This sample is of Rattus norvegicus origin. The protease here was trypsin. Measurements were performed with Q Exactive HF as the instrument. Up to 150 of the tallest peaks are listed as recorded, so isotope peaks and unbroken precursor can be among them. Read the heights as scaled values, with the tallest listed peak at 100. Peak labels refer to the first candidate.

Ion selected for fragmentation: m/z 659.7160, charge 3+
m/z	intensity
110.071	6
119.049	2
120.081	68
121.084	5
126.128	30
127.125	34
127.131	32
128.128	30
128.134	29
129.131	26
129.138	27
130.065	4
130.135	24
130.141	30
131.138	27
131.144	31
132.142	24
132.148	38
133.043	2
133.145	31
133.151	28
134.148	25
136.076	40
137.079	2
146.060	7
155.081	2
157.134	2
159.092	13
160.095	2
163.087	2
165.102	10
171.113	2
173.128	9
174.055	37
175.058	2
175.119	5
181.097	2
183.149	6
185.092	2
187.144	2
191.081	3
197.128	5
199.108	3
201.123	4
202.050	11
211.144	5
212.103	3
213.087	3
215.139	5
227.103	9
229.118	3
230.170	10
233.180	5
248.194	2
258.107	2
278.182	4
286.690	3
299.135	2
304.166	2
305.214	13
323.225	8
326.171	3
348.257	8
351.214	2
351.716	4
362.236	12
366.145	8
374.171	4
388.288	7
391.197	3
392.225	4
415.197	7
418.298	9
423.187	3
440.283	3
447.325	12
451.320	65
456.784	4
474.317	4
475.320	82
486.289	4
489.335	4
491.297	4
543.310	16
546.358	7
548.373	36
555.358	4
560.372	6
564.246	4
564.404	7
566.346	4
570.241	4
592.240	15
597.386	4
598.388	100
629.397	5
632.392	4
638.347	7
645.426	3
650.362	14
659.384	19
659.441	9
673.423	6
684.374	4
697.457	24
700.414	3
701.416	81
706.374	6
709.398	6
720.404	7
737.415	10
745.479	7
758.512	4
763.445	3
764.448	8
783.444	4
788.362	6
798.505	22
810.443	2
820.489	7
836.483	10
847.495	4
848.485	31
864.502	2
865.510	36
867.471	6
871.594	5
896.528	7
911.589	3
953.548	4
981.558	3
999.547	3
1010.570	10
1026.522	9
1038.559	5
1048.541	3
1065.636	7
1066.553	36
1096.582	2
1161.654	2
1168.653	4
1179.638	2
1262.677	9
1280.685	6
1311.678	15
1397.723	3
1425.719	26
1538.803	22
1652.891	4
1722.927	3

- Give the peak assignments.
  imm F at 120.08, imm F iso1 at 121.08, tag reporter at 126.13, tag reporter at 127.13, tag reporter at 127.13, tag reporter at 128.13, tag reporter at 128.13, tag reporter at 129.13, tag reporter at 129.14, tag reporter at 130.14, tag reporter at 130.14, tag reporter at 131.14, tag reporter at 131.14, tag reporter at 132.14, tag reporter at 132.15, tag reporter at 133.15, tag reporter at 133.15, tag reporter at 134.15, imm W at 159.09, imm W iso1 at 160.10, int TV-CO at 173.13, int IP-CO at 183.15, int LT-CO at 187.14, int LT-H2O at 197.13, int PE-CO at 199.11, int TV at 201.12, int IP at 211.14, int LT at 215.14, int PE at 227.10, cleaved tag at 305.21, b1 at 362.24, int FW(diox) at 366.15, int PEF at 374.17, a2 at 447.33, y1 at 451.32, b2 at 475.32, int PEFW(diox) at 592.24, y2 at 598.39, a4 at 673.42, y3 at 697.46, b4 at 701.42, y4 at 798.51, a5 at 820.49, b5 at 848.49, y5 at 911.59, a6 at 1038.56, b6-H2O at 1048.54, b6 at 1066.55, b7 at 1179.64, b8-H2O at 1262.68, b8 at 1280.69

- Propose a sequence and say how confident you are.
  (tmtpro)-GIPEFW(diox)LTVFK(tmtpro) (very likely)

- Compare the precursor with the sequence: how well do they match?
  Theoretical m/z 659.7162; mass error -0.3 ppm.

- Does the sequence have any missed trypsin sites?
  Missed cleavages: none.

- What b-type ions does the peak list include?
  b1, b2, b4, b5, b6, b7 and b8.

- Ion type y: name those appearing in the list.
  y1, y2, y3, y4 and y5.